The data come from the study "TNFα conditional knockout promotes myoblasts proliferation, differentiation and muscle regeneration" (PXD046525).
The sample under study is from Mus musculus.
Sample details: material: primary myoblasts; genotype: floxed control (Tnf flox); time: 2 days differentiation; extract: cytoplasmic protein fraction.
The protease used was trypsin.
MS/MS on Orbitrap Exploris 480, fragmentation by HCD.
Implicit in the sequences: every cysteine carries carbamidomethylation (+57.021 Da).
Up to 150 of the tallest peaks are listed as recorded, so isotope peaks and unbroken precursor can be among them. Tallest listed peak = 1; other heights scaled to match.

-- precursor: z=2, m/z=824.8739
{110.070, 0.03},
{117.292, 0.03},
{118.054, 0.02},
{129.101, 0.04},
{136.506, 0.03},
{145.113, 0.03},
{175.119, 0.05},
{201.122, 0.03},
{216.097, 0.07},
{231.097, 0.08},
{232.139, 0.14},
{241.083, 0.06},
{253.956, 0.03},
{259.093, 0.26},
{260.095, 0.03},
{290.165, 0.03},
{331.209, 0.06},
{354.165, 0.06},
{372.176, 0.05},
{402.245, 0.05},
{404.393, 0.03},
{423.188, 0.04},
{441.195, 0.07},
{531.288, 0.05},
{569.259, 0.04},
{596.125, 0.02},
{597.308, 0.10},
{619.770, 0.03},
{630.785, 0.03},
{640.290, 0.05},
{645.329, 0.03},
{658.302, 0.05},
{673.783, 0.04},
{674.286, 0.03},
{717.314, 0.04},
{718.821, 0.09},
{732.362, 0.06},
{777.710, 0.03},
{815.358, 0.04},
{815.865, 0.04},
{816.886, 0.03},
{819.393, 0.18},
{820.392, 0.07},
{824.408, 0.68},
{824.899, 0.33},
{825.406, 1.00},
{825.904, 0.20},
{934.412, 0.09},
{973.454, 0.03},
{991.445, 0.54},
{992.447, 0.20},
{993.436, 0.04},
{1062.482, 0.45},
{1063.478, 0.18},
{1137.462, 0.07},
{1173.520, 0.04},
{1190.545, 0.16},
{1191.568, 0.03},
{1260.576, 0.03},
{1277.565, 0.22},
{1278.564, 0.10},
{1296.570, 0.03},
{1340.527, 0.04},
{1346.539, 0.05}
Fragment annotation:
y10: 991.445
y11: 1062.482
b2: 259.093
y13: 1277.565
y10 iso1: 992.447
y8: 819.393
y11 iso1: 1063.478
y12: 1190.545
y2: 232.139
y13 iso1: 1278.564
y9: 934.412
a2: 231.097
internal-SQ: 216.097
b4-H2O: 441.195
y8 iso1: 820.392
y7: 732.362
b3-H2O: 354.165
b2-H2O: 241.083
y3: 331.209
y4: 402.245
b6-H2O: 640.290
b3: 372.176
y1: 175.119
y5: 531.288
b6: 658.302
y12-NH3: 1173.520
b5-H2O: 569.259
y6: 645.329
b2 iso1: 260.095
internal-LS: 201.122
y13-NH3 2+: 630.785
Best candidate: EELSQAGDSSNEAVGR
Conf.: 99%
Next best: none close
Error: -0.2 ppm
Explained intensity: 52%
Cleavages seen: 14 of 15
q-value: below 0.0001
Protein's organism: Mus musculus
Measured neutral mass: 1647.733 Da
Order taken from the database: none